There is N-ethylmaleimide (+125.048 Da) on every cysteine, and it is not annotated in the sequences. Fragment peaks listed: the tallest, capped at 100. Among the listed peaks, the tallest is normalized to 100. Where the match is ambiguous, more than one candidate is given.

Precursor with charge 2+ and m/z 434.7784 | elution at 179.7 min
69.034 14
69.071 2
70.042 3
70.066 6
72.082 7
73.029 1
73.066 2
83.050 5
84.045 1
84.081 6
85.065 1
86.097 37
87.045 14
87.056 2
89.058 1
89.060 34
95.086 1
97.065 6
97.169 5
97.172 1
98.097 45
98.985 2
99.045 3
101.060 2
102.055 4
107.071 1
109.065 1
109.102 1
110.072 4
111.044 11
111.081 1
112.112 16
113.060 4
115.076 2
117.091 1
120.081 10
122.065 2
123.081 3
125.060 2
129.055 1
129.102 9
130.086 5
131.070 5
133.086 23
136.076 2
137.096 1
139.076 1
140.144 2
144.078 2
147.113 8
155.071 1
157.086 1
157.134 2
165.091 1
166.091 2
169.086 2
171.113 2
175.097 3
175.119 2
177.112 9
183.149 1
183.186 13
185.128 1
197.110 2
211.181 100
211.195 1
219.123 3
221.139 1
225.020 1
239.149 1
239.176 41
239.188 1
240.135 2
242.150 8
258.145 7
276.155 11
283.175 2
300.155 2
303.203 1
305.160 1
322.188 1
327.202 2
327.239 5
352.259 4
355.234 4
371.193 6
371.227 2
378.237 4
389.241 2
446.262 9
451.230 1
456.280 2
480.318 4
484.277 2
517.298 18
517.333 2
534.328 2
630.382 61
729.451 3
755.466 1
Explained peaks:
72.082	imm(V)
84.045	imm(E-H2O)
84.081	imm(K-NH3)
86.097	imm(L/I)
102.055	imm(E)
112.112	a1
129.102	y1-H2O
130.086	y1-NH3
147.113	y1
157.134	internal IA-CO
171.113	internal GL
185.128	internal IA
211.181	a2
239.176	b2
242.150	internal IAG
258.145	y2-H2O
276.155	y2
300.155	internal GLE
352.259	b3
355.234	internal IAGL
371.193	internal AGLE
371.227	y3-H2O
389.241	y3
446.262	y4
480.318	b5
517.298	y5
630.382	y6
729.451	y7
Shortlist:
1. (+26.02)-IVIAGLEK [moderate, 80%]

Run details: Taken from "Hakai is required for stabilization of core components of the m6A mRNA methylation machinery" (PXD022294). Organism: Drosophila melanogaster. The sample: strain: S2R+; material: cells; genotype: control knockdown (lacZ dsRNA). Proteins were subjected to digestion with trypsin. These are HCD spectra acquired on Q Exactive Plus.